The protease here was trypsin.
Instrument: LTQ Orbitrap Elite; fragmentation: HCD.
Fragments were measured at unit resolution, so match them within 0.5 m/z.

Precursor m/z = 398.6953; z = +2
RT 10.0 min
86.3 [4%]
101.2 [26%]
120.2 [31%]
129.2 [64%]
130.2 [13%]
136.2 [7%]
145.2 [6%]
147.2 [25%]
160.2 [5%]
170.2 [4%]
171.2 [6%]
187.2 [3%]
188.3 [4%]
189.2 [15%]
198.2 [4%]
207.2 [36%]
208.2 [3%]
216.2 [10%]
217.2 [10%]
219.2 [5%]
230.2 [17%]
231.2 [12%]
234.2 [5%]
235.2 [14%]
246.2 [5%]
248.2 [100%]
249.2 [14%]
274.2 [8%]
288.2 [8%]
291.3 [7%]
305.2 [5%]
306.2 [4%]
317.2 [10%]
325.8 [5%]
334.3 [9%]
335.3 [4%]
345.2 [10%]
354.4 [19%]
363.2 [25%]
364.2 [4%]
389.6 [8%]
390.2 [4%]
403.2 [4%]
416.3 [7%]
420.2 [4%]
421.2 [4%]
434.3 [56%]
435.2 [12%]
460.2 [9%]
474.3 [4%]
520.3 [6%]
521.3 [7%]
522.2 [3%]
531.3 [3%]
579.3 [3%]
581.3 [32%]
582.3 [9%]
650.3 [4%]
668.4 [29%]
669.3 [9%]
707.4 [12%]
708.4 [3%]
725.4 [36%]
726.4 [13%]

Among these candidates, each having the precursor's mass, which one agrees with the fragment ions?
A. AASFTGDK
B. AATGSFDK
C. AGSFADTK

AGSFADTK (C). Count of matched b and y ions: 6 for A, 5 for B and 13 for C.

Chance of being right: 0.99
Explained peaks:
y2: 248.2
b2 or y1-H2O: 129.2
y4: 434.3
y7: 725.4
y5: 581.3
immonium F: 120.2
y6: 668.4
a2: 101.2
y3 or b4: 363.2
y1: 147.2
y7-H2O²⁺: 354.4
y2-H2O: 230.2
y7 M+1: 726.4
y4 M+1: 435.2
y7-H2O: 707.4
b3: 216.2
b4-H2O or y3-H2O: 345.2
y5 M+1: 582.3
y6 M+1: 669.3
a6: 521.3
y5²⁺: 291.3
b3-H2O: 198.2
b6-H2O: 531.3